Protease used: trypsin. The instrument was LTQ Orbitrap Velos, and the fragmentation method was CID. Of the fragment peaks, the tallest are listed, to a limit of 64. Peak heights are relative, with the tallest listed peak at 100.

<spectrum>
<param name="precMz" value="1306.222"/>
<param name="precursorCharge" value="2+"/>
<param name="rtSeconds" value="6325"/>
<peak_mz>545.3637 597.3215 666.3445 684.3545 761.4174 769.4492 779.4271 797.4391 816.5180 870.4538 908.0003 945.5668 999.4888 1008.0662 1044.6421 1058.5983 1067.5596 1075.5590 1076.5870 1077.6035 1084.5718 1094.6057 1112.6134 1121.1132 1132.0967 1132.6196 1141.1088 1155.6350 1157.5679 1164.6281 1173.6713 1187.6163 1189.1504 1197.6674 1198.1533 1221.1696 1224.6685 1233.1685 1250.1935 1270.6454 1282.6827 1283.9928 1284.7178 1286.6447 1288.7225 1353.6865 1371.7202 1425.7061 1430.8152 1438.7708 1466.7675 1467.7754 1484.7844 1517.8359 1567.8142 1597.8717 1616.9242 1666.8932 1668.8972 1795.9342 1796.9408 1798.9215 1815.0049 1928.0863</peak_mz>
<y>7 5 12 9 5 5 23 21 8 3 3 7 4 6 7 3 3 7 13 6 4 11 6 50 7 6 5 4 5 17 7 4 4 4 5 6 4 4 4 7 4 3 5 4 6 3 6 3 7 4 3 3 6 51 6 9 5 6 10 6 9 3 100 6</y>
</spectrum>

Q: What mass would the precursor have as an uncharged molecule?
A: 2610.429 Da, the result of (m/z minus 1.00728) times 2.

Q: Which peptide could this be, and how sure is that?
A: IGLSPESLPTVSKEEVESAITLLAK
Conf.: 0.99

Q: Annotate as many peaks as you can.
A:
- y5, 545.36
- b6, 597.32
- b7-H2O, 666.34
- b7, 684.35
- b8-H2O, 779.43
- b8, 797.44
- y8, 816.52
- y17++, 908.00
- y9, 945.57
- y19++, 1008.07
- b21-H2O++, 1075.56
- b11-H2O, 1076.59
- b21++, 1084.57
- b11, 1094.61
- y21++, 1121.11
- b22-H2O++, 1132.10
- b22++, 1141.11
- y22-H2O++, 1155.64
- y22++, 1164.63
- y11, 1173.67
- b23-NH3++, 1189.15
- y23++, 1221.17
- b24-NH3++, 1224.67
- b24++, 1233.17
- y13, 1430.82
- b14, 1438.77
- y14, 1517.84
- b15, 1567.81
- y15, 1616.92
- b16, 1666.89
- b17, 1795.93
- b17 13C, 1796.94
- y17, 1815.00
- y18, 1928.09

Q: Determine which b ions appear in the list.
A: b6, b7, b8, b11, b14, b15, b16, b17, b21, b22 and b24.